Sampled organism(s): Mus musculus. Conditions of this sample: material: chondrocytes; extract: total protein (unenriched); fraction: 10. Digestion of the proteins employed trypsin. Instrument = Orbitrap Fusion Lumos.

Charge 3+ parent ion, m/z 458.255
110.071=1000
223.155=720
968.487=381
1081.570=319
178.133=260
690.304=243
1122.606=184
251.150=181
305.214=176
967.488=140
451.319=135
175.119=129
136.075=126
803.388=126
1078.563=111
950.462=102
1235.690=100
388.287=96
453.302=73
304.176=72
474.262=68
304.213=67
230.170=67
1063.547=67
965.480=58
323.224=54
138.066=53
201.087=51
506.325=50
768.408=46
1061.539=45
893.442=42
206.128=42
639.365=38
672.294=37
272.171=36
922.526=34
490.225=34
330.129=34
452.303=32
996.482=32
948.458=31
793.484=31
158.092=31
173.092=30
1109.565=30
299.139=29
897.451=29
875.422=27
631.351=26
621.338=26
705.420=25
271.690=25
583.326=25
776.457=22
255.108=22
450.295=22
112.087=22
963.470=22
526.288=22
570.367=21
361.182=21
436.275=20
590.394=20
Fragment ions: 451.319 [y1 +K[TMTpro]] | 304.213 [y2(2+) +R] | 793.484 [y4 +AD] | 922.526 [y5 +E] | 526.288 [y6(2+) +E] | 1122.606 [y7 +A] | 1235.690 [y8 +I] | 251.150 [b2 +HI] | 590.394 [y2-NH3] | 705.420 [y3-NH3] | 776.457 [y4-NH3] | 304.176 [b3-H2O] | 223.155 [a2] | 173.092 [internal AE-CO] | 201.087 [internal AE] | 330.129 [internal AEE] | 110.071 [imm. H] | 112.087 [imm. R-NH3] | 305.214 [intact tag]
Call: HIAEEADRK[TMTpro] (0.99)
Explained intensity: 47%
Bonds covered: 7 of 8
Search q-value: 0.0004
Residues whose order the peaks leave open: A6-D7